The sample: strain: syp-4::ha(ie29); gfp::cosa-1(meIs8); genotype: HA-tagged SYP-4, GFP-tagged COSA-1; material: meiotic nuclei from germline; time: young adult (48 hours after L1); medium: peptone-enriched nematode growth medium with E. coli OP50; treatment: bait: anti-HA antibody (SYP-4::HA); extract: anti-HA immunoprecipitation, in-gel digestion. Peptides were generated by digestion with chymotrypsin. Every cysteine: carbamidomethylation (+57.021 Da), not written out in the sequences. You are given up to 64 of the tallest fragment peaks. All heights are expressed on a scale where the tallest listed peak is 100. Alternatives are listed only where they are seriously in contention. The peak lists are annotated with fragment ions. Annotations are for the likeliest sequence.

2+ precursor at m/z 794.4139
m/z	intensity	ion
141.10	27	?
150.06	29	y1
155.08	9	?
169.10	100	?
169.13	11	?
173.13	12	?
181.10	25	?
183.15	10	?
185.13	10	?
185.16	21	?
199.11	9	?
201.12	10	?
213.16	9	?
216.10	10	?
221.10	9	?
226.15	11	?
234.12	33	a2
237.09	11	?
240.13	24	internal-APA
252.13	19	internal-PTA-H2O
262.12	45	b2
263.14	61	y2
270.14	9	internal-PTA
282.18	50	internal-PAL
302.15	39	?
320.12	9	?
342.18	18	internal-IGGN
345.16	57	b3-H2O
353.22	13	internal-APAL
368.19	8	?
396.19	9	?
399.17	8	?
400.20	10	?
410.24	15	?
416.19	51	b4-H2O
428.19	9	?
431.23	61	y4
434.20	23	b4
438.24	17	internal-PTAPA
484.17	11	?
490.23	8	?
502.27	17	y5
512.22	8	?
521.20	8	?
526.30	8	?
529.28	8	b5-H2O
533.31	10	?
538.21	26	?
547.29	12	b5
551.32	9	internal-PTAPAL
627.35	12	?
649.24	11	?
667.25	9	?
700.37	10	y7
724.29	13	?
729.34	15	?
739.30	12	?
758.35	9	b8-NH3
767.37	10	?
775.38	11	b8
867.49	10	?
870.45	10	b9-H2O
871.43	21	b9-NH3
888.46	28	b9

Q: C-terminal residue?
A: Methionine, written M.

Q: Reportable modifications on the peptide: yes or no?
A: Nope.

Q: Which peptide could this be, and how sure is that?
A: NFTAIGGNLPTAPALM (confident, 99%)

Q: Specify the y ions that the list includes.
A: y1, y2, y4, y5 and y7.

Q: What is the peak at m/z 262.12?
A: m/z 262.12, ion b2, the first 2 residues (NF), charge 1+.

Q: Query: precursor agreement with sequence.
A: Against the calculated m/z of 794.4136, the error is +0.4 ppm.

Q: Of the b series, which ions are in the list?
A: b2, b4, b5, b8 and b9.